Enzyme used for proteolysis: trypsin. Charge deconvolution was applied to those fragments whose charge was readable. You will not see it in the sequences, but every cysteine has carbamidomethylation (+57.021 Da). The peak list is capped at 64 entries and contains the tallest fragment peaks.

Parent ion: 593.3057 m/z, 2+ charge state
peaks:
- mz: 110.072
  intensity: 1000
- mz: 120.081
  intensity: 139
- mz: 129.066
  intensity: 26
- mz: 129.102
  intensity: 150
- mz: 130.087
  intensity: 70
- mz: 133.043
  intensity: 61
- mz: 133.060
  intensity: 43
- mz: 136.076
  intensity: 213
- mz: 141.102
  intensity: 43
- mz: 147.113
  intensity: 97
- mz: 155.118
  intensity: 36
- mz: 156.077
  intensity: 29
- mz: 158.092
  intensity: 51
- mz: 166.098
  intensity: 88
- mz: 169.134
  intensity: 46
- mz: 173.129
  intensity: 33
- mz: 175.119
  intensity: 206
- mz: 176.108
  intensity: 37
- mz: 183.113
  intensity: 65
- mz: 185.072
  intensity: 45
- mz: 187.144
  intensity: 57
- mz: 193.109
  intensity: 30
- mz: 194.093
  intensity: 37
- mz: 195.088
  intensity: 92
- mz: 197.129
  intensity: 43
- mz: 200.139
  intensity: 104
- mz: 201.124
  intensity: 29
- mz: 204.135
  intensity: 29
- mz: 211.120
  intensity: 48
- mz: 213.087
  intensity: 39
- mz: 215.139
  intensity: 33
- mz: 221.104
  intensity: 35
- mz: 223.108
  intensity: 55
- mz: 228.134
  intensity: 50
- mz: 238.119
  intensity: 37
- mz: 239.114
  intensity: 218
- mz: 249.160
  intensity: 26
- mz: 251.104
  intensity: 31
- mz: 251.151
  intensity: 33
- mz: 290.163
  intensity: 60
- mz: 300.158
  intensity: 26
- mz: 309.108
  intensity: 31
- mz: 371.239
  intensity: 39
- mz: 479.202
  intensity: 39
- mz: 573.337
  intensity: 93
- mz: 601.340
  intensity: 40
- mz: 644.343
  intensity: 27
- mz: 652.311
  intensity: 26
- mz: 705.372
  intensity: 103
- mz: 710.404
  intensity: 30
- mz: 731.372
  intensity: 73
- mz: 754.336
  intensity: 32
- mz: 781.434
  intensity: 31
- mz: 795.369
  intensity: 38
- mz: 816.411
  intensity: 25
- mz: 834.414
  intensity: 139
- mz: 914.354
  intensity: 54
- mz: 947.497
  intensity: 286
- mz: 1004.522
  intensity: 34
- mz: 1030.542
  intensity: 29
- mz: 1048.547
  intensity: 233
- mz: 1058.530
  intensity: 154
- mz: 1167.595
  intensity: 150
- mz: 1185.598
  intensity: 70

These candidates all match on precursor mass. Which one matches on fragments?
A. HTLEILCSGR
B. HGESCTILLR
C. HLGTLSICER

HTLEILCSGR, choice A.

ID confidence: 99%
Peak labels: y1 at 175.12 | y4 at 479.20 | y6 at 705.37 | y7 at 834.41 | y8 at 947.50 | y9 at 1048.55 | b2 at 239.11 | y1-NH3 at 158.09 | y7-H2O at 816.41 | y9-H2O at 1030.54 | b2-H2O at 221.10 | a2 at 211.12 | p at 1185.60 | int. TL-CO at 187.14 | int. TL-H2O at 197.13 | int. TL at 215.14 | immonium H at 110.07 | immonium C(cam) at 133.04